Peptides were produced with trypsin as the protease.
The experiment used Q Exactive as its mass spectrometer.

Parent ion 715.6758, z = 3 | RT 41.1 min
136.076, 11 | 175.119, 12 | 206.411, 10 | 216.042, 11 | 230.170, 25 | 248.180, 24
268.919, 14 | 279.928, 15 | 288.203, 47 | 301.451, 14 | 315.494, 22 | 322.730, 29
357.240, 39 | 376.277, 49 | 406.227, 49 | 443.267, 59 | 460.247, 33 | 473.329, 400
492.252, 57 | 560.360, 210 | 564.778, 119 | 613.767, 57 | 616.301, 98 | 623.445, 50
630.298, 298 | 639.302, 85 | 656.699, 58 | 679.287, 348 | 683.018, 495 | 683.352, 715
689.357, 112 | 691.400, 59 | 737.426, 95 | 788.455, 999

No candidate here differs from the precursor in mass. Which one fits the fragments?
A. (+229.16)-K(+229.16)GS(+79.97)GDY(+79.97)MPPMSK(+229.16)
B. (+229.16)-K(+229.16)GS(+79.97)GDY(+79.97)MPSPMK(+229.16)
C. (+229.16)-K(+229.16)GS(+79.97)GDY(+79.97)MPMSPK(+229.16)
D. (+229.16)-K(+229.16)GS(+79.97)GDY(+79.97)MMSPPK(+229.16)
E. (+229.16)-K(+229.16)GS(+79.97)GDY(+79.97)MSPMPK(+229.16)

Pick C, (+229.16)-K(+229.16)GS(+79.97)GDY(+79.97)MPMSPK(+229.16). Series b and y, matched ions: 9 for A, 9 for B, 11 for C, 9 for D and 9 for E.

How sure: high
Assignments: 376.277 y1, 473.329 y2, 560.360 y3, 691.400 y4, 788.455 y5, 460.247 y6^2, 322.730 b2^2, 406.227 b3^2, 492.252 b5^2, 613.767 b6^2, 679.287 b7^2, 357.240 b3-H3PO4^2, 443.267 b5-H3PO4^2, 564.778 b6-H3PO4^2, 630.298 b7-H3PO4^2, 683.018 precursor-H3PO4^3, 136.076 imm Y, 216.042 imm Y(ph), 230.170 whole tag, 683.352 precursor-H3PO4^3+i